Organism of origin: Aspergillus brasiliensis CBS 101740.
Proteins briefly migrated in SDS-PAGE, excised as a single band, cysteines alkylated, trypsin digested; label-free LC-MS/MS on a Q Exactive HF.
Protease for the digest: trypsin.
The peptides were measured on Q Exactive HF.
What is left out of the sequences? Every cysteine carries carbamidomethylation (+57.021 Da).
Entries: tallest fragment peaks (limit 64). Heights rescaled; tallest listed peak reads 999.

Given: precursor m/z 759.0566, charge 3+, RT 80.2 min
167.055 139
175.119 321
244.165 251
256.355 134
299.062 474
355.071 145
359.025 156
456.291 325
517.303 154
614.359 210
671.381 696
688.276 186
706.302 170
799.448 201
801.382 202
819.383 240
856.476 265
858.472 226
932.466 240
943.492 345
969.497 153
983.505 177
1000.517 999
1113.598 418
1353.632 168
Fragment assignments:
175.119 → y1
456.291 → y4
614.359 → y6
671.381 → y7
706.302 → int. PTQYDT
799.448 → y8
943.492 → y10
1000.517 → y11
1113.598 → y12
Interpretation: [+42.0106]-STPTQYDTIIIGSGQGGTPLAR
Confidence: 90%
Chemical formula: C98H159N27O35
Monoisotopic mass: 2274.1492 Da
Share of listed intensity explained: 53%
Protein match: FAD/NAD(P)-binding domain-containing protein (ASPBRDRAFT_56657, A0A1L9UDZ1)
Location: 2-23
Taxon: Aspergillus brasiliensis
Order taken from the database: S1-I10, S13-G14, G17-T18, P19-A21